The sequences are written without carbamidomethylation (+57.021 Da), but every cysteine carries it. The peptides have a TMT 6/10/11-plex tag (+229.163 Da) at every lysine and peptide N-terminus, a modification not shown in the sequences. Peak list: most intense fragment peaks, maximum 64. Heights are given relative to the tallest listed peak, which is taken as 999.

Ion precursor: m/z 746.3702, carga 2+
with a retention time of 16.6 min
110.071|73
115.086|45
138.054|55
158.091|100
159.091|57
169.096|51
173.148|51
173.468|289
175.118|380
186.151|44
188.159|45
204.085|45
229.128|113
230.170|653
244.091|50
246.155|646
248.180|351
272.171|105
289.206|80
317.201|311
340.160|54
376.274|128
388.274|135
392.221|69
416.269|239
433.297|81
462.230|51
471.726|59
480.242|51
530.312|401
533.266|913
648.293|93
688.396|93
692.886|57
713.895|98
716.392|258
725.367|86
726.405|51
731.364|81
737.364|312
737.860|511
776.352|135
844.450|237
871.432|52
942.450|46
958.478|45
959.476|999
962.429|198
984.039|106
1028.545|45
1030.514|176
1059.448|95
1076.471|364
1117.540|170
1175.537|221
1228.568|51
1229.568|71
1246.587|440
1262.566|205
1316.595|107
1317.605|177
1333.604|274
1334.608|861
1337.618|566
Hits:
- SVNWQDASEAR: secure, 99%
Modified residues: only the fixed ones
Theoretical neutral mass: 1490.7317 Da
Error: -3.9 ppm
Cleavages seen: 10 of 10
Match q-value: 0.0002
Source protein: Phosphatidylinositol 3-kinase VPS34 (CTHT_0013240, G0S1D8)
Protein positions: 411-421
Precursor neutral mass: 1490.726 Da
Residues whose order the peaks leave open: none
Labelled peaks:
y(1)-NH3: 158.091
imm(W): 159.091
y(1): 175.118
y(2)-NH3: 229.128
tag ion: 230.170
int(QD): 244.091
y(2): 246.155
a(1): 289.206
b(1): 317.201
a(2): 388.274
b(2): 416.269
y(4): 462.230
b(3): 530.312
y(5): 533.266
y(6): 648.293
a(4): 688.396
b(4): 716.392
prec-H2O 2+: 737.364
prec-NH3 2+: 737.860
y(7): 776.352
b(5): 844.450
b(6)-NH3: 942.450
b(6): 959.476
y(8): 962.429
b(7): 1030.514
y(9)-NH3: 1059.448
y(9): 1076.471
b(8): 1117.540
y(10): 1175.537
b(9)-H2O: 1228.568
b(9)-NH3: 1229.568
b(9): 1246.587

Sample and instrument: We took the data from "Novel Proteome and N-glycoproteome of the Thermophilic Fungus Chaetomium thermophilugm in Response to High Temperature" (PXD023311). The sample under study is from Thermochaetoides thermophila. Conditions of this sample: strain: CGMCC 3.17990; material: mycelium; medium: CCM medium; time: 3 days growth; temperature: 30, 50 and 55 °C mixed in one TMT set; fraction: 10. For digestion, trypsin was used. Acquired on Q Exactive Plus with HCD.